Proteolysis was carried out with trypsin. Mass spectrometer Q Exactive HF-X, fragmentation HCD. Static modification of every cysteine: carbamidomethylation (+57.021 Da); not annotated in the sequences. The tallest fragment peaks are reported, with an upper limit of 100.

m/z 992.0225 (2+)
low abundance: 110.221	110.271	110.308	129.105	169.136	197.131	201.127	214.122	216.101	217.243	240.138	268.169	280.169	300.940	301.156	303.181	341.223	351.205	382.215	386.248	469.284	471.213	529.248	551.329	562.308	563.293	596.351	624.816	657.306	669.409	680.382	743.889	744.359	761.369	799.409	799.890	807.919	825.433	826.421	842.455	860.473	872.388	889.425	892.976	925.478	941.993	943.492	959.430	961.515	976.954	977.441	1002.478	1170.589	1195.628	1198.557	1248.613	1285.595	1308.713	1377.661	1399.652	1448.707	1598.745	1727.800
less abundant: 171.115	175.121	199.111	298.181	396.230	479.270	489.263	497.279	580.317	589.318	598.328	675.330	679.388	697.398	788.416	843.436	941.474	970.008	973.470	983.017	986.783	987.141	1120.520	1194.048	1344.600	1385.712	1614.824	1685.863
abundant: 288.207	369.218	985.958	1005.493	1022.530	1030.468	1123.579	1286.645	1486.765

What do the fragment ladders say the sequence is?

Precursor m/z = 992.0225, charge = 2+, neutral mass = 1982.030 Da.

y ions, from the C-terminus, starting at water plus a proton (19.018):
y1 175.121: +156.103 = R
y2 303.181: +128.060 = Q
y3 489.263: +186.082 = W
y(n) 675.330: +186.067 = a gap that fits W, or A + D, or E + G (order open)
y(n) 788.416: +113.086 = L/I
y(n) 925.478: +137.062 = H
y(n) 1022.530: +97.052 = P
y(n) 1123.579: +101.049 = T
y(n) 1286.645: +163.066 = Y
y(n) 1385.712: +99.067 = V
y(n) 1486.765: +101.053 = T
y(n) 1614.824: +128.059 = Q
y(n) 1685.863: +71.039 = A
Taking the last y ion from MH+ leaves 297.17 = a gap (residues unknown)

Beginning at a proton (1.007), read the b ions from the N-terminus:
b2 199.111: +198.104 = a gap that fits P + T (order open)
b3 298.181: +99.070 = V
b4 369.218: +71.037 = A
b5 497.279: +128.061 = Q
b6 598.328: +101.049 = T
b7 697.398: +99.070 = V
b9 961.515: +264.117 = a gap that fits T + Y (order open)
b11 1195.628: +234.113 = a gap that fits A + Y, or F + S, or H + P (order open)
b12 1308.713: +113.085 = L/I

These steps get as far as <198.104>VAQTVYTPHL<186.067>WQR, leaving the gaps open. Each L may be isoleucine.

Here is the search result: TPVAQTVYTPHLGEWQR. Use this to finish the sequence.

- TP: calculated 198.100, observed 198.104
- GE: calculated 186.064, observed 186.067
Total: 1982.001 Da calculated, 1982.030 Da from the precursor.

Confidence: 99%
Fragment annotation:
PV-CO internal	169.14
a2	171.12
y1	175.12
PV internal	197.13
b2	199.11
TV internal	201.13
PVA internal	268.17
b3-H2O	280.17
b3	298.18
AQT internal	301.16
y2	303.18
a4	341.22
b4-H2O	351.21
b4	369.22
PVAQ internal	396.23
a5	469.28
b5-H2O	479.27
y3	489.26
b5	497.28
b6-H2O	580.32
PVAQTV internal	596.35
b6	598.33
y5	675.33
b7-H2O	679.39
b7	697.40
y12++	743.89
y6	788.42
y13-NH3++	799.41
y13++	807.92
b8-H2O	842.46
y14++	843.44
y15++	892.98
y7	925.48
b9	961.52
parent-H2O++	983.02
y8	1022.53
y9	1123.58
b11	1195.63
y10	1286.65
b12	1308.71
y11	1385.71
y12	1486.77
y13	1614.82
y14	1685.86
Likely also present: RNEEQSQSAPASNQAEKDPFGDWDIR, charge 3, m/z 992.47; its peaks: y2 288.21, y4 589.32, b5 657.31, y6 761.37, b8 959.43, y8 1005.49, b9 1030.47, y9 1120.52, b11 1198.56, y10 1248.61, b12 1285.60, y11 1377.66, y12 1448.71, b15 1598.75